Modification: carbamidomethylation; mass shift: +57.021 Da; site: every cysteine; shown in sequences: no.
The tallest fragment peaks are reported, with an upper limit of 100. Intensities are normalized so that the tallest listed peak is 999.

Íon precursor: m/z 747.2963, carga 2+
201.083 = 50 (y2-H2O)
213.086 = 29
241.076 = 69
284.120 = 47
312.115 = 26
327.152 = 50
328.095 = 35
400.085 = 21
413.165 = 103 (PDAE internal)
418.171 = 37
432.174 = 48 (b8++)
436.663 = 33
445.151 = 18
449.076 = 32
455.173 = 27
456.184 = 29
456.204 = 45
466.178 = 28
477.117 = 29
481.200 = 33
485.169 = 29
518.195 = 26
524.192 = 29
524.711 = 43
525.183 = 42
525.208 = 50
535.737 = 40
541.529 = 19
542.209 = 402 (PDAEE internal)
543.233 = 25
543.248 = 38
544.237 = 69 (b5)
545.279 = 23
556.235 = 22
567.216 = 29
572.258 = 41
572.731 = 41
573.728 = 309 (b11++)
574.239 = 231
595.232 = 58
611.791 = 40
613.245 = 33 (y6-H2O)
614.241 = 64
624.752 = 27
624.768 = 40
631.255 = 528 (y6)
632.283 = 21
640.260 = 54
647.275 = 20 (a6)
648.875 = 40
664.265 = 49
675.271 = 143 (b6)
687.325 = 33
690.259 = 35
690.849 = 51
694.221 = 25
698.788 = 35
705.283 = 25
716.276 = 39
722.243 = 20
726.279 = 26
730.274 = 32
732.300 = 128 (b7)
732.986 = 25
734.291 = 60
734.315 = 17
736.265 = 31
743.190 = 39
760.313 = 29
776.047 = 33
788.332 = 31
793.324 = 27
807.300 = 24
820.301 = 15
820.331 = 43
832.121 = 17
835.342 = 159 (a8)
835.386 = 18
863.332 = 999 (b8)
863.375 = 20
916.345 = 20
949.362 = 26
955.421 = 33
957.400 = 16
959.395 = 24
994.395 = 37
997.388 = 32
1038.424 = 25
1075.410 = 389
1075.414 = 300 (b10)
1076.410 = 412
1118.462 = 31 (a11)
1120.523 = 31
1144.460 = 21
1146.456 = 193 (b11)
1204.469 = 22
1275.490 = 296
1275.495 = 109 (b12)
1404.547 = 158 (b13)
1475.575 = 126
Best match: AGFHMMGMPDAEEA
Confidence: near certain, 99%
Alternatives: nothing close
Monoisotopic mass: 1492.5785 Da | Share of listed intensity explained: 49% | From protein: Enoyl-[acyl-carrier-protein] reductase [NADH] (fabI, A0A0H3CEH0) | Taxon: Caulobacter vibrioides | Precursor neutral mass: 1492.578 Da | Peptide ends: one end was not made by the enzyme

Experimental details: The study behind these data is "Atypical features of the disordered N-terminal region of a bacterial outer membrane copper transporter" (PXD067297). The sample comes from Caulobacter vibrioides NA1000. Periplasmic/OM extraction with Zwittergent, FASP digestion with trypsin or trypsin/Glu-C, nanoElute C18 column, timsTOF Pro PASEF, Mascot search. The sample: strain: NA1000; medium: PYE. Digestion was done with trypsin. Acquisition instrument: timsTOF Pro.